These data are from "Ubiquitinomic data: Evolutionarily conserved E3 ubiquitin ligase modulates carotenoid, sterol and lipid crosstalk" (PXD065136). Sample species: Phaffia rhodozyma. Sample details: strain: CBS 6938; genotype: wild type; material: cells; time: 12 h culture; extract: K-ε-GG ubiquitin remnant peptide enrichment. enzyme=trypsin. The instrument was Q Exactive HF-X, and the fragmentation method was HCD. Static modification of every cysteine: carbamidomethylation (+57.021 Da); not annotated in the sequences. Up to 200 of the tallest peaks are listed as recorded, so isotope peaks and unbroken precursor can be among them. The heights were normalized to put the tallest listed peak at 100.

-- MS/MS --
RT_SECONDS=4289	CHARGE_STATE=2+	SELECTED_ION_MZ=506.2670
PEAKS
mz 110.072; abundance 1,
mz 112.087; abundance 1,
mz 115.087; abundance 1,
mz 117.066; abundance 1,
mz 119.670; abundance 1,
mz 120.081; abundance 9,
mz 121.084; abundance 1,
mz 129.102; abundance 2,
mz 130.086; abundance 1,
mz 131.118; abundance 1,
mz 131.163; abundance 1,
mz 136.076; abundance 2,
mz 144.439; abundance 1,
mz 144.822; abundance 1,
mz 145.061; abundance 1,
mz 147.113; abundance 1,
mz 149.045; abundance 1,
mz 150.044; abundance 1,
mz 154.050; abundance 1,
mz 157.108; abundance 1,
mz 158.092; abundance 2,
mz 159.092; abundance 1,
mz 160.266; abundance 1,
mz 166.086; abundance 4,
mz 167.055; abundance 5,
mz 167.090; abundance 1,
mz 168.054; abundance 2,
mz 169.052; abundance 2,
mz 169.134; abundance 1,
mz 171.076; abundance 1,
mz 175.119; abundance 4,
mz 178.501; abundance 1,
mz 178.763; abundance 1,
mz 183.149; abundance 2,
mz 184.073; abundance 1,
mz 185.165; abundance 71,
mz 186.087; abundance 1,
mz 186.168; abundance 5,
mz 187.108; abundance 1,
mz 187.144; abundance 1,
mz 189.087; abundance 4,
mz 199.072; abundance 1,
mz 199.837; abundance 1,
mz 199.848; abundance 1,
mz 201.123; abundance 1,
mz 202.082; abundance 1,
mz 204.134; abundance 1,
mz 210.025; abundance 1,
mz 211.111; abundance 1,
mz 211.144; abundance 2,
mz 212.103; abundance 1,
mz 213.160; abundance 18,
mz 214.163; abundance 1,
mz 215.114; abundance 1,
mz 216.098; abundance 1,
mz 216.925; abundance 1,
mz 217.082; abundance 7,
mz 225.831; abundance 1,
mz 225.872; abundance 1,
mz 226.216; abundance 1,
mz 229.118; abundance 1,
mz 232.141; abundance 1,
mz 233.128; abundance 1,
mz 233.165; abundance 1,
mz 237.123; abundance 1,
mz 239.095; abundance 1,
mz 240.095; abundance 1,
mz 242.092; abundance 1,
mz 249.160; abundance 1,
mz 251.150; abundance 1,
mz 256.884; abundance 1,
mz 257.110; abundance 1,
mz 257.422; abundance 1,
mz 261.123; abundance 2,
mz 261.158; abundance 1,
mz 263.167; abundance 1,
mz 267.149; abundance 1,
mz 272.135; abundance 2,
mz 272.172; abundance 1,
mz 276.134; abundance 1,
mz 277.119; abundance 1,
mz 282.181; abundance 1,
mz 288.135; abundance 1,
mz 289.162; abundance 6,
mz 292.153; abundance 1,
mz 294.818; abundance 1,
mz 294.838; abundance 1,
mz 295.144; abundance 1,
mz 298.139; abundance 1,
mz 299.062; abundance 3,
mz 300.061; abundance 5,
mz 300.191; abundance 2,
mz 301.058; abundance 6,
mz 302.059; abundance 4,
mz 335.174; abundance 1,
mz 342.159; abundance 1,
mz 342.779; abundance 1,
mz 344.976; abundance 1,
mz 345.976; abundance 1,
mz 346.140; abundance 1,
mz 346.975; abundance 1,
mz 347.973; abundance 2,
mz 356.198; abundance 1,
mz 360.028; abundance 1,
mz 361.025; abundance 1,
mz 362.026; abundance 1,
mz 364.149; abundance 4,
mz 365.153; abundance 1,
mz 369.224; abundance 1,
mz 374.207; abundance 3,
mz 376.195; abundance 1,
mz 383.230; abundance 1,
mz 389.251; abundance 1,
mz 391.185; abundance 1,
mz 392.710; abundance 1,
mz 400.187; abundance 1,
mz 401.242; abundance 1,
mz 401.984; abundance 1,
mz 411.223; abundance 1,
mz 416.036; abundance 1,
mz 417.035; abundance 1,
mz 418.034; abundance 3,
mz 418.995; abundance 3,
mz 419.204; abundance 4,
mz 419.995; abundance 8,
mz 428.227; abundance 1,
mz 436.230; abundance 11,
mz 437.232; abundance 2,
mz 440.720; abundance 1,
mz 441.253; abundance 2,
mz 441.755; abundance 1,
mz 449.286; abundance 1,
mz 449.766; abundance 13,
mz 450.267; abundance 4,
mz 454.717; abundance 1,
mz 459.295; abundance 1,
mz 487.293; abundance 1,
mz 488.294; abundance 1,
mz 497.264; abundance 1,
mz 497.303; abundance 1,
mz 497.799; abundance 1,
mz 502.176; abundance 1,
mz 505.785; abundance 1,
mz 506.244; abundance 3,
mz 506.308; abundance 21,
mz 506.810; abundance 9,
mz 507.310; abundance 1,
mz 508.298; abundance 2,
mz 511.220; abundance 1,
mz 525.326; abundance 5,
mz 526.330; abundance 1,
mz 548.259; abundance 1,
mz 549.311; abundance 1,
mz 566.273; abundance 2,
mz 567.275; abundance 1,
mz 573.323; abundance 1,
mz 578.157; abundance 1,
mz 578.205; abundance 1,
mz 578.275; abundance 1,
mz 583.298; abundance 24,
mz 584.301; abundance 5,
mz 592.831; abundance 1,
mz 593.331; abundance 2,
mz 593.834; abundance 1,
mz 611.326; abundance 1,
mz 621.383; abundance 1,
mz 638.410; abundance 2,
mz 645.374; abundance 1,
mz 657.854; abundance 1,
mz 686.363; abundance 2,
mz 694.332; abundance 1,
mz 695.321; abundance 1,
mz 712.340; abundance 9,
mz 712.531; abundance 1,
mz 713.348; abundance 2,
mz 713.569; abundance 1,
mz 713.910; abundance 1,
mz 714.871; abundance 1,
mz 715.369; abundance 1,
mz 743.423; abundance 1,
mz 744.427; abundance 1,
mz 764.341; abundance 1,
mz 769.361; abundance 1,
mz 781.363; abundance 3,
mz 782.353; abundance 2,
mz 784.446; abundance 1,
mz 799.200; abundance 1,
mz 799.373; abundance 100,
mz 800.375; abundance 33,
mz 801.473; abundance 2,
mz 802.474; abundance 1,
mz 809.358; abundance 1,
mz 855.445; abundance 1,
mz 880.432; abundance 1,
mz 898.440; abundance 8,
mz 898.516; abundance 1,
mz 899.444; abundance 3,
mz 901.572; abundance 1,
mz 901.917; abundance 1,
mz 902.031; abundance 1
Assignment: LVSEFFGGR 99%
Modifications: none
Chemical formula: C47H70N12O13
Theoretical neutral mass: 1010.5185 Da
Intensity explained: 64%
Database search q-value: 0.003
Protein match: non-chaperonin molecular chaperone ATPase (A0A0F7ST05)
Protein positions: 353-361
Species: Phaffia rhodozyma
Measured neutral mass: 1010.519 Da
Peptide ends: one end was not made by the enzyme
What each peak is:
- immonium R-NH3, 112.087
- immonium F, 120.081
- immonium F 13C, 121.084
- y1-H2O, 157.108
- y1-NH3, 158.092
- y1, 175.119
- a2, 185.165
- a2 13C, 186.168
- int. VS, 187.108
- int. SE-CO, 189.087
- int. SE-H2O, 199.072
- b2, 213.160
- b2 13C, 214.163
- y2-NH3, 215.114
- int. SE, 217.082
- y2, 232.141
- int. FF-CO, 267.149
- y3-NH3, 272.135
- int. EF, 277.119
- b3-H2O, 282.181
- y3, 289.162
- y5++, 292.153
- int. FF, 295.144
- b3, 300.191
- int. SEF-H2O, 346.140
- int. SEF, 364.149
- int. SEF 13C, 365.153
- y7-H2O++, 391.185
- y7++, 400.187
- b4-H2O, 411.223
- y4-NH3, 419.204
- y4, 436.230
- y4 13C, 437.232
- y8-H2O++, 440.720
- parent-H2O++, 497.264
- int. SEFF, 511.220
- y5-NH3, 566.273
- y5-NH3 13C, 567.275
- y5, 583.298
- y5 13C, 584.301
- y6-H2O, 694.332
- y6-NH3, 695.321
- y6, 712.340
- y6 13C, 713.348
- y7-H2O, 781.363
- y7-NH3, 782.353
- y7, 799.373
- y7 13C, 800.375
- y8-H2O, 880.432
- y8, 898.440
- y8 13C, 899.444